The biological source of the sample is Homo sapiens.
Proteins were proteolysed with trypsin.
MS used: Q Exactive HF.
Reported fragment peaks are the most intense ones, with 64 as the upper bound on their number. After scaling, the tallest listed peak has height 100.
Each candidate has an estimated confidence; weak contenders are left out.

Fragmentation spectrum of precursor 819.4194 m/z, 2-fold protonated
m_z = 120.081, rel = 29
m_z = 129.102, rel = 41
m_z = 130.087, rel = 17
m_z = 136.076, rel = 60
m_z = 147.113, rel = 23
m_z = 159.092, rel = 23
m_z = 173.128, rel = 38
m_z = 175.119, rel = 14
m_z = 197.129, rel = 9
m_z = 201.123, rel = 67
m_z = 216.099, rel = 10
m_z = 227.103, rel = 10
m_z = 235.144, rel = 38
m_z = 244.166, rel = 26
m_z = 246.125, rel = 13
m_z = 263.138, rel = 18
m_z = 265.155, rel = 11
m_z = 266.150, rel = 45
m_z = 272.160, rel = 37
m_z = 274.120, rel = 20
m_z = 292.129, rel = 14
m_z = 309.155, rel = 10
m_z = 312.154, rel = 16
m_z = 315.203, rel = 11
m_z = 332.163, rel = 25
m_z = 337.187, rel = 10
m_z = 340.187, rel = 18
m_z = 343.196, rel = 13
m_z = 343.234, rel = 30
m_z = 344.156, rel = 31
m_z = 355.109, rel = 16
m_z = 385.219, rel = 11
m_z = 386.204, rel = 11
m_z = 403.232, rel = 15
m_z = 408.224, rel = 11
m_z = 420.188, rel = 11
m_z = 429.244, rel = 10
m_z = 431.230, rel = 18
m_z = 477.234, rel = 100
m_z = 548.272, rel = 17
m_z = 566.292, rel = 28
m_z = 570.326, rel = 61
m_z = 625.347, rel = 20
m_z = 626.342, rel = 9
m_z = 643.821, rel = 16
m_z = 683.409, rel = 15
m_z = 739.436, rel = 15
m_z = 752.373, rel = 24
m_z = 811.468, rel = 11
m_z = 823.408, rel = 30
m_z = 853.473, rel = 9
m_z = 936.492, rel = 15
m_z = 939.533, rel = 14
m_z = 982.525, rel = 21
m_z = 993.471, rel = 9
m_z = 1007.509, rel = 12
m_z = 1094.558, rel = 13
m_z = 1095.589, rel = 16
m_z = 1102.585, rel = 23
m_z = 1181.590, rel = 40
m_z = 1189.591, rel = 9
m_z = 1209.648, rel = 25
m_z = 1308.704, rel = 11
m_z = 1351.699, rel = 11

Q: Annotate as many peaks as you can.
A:
- y1 +K, 147.113
- y3 +QQ, 403.232
- y4 +Y, 566.292
- y5 +W, 752.373
- y6 +A, 823.408
- y7 +L, 936.492
- y9 +SA, 1094.558
- y10 +S, 1181.590
- y12 +GI, 1351.699
- b4, 344.156
- y1-H2O, 129.102
- y1-NH3, 130.087
- y3-H2O, 385.219
- y3-NH3, 386.204
- internal SAL, 272.160
- internal SALA, 343.196
- internal YQQ, 420.188
- immonium Y, 136.076
- immonium W, 159.092

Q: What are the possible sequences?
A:
  ASQGISSALAWYQQK - 99%

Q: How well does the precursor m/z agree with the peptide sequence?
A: theoretical_mz=819.4177; error=+2.0 ppm.

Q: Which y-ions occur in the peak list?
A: y1, y3, y4, y5, y6, y7, y9, y10 and y12.

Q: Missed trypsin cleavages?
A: No missed cleavages.